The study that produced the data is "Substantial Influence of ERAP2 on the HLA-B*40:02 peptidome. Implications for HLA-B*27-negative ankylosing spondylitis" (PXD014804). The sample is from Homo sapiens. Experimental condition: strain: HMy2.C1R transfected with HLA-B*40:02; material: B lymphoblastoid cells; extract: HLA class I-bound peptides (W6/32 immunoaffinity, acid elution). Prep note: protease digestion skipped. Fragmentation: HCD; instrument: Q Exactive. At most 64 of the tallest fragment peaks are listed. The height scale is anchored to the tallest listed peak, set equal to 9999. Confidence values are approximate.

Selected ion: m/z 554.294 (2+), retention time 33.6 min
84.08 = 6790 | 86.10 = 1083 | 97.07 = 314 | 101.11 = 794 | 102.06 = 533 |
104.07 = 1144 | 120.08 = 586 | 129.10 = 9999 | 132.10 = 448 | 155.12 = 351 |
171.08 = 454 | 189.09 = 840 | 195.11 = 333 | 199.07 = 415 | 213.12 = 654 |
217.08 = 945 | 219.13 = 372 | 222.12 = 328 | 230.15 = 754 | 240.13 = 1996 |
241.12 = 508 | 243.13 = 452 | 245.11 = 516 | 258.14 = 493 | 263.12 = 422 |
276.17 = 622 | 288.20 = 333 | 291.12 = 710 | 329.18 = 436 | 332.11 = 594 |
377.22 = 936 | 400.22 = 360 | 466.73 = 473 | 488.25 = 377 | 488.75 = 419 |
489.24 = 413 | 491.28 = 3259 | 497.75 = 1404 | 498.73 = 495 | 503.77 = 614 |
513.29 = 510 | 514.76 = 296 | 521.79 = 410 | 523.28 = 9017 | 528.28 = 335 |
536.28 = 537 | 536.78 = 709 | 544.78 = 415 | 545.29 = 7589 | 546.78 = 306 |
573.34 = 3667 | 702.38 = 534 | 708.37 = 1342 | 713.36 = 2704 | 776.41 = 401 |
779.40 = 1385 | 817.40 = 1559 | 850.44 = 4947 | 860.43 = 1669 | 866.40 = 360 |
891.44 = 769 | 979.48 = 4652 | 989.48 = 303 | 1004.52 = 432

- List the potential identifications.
  KEAAYQERL
Est. probability: 0.99

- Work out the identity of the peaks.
  84.08 = immonium K-NH3; 86.10 = immonium L/I; 101.11 = a1; 102.06 = immonium E; 132.10 = y1; 230.15 = a2; 240.13 = b2-H2O; 241.12 = b2-NH3; 258.14 = b2; 288.20 = y2; 329.18 = b3; 400.22 = b4; 528.28 = y4-NH3; 545.29 = precursor-H2O 2+; 708.37 = y5; 779.40 = y6; 850.44 = y7; 979.48 = y8

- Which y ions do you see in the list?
  y1, y2, y5, y6, y7 and y8.